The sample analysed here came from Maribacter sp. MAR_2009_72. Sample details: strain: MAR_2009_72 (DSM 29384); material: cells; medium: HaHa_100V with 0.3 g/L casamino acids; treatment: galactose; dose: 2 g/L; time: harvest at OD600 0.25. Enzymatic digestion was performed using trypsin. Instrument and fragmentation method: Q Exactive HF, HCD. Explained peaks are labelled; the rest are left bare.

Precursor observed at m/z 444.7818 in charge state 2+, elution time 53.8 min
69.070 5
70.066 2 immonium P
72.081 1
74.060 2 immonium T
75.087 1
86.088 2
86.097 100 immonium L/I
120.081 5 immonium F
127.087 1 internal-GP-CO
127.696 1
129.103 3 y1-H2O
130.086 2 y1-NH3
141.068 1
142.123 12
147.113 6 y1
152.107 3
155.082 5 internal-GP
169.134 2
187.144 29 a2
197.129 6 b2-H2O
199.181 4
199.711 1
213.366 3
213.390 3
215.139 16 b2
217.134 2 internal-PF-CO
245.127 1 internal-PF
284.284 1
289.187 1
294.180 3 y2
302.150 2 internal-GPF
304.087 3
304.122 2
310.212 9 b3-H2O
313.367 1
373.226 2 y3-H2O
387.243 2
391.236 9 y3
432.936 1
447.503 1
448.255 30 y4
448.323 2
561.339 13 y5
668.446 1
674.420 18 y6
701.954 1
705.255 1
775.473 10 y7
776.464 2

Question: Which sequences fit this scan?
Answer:
#1 ITLIGPFK, very high, 99%

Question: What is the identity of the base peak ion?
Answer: The peak at m/z 86.097 comes from immonium L/I, that is, the immonium ion of leucine or isoleucine.

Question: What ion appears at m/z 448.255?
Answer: The annotation at m/z 448.255 is y4, which stands for the last 4 residues (GPFK), charge 1+.